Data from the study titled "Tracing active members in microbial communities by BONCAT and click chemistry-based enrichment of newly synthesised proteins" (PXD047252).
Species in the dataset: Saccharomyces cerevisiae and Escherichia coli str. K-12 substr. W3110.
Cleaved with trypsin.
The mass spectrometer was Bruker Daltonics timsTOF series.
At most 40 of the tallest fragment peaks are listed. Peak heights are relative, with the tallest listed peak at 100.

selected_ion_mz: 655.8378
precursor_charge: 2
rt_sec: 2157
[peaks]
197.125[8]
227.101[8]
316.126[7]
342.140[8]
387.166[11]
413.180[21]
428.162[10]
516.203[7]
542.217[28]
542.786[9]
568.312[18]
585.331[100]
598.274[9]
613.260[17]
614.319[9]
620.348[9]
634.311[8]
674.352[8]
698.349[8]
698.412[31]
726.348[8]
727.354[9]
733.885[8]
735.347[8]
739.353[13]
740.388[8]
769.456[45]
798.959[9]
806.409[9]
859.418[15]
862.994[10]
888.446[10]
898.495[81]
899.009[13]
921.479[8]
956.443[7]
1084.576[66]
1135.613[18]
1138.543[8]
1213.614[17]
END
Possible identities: {"PEWEALPAIER": "near certain"}
Mods: none
Formula: C60H91N15O18
Theoretical neutral mass: 1309.6667 Da
Explained intensity: 69%
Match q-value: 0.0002
Protein: Lactaldehyde dehydrogenase (aldA, P25553)
Protein positions: 58-68
Protein's organism: Escherichia coli
Order not fixed by the main ion series: P7-R11
Peak assignments:
227.101  b2
316.126  internal-EW
387.166  internal-WEA
413.180  b3
516.203  internal-EWEA
542.217  b4
542.786  y9^2
568.312  y5-NH3
585.331  y5
613.260  b5
698.349  a6
698.412  y6
726.348  b6
769.456  y7
898.495  y8
1084.576  y9
1213.614  y10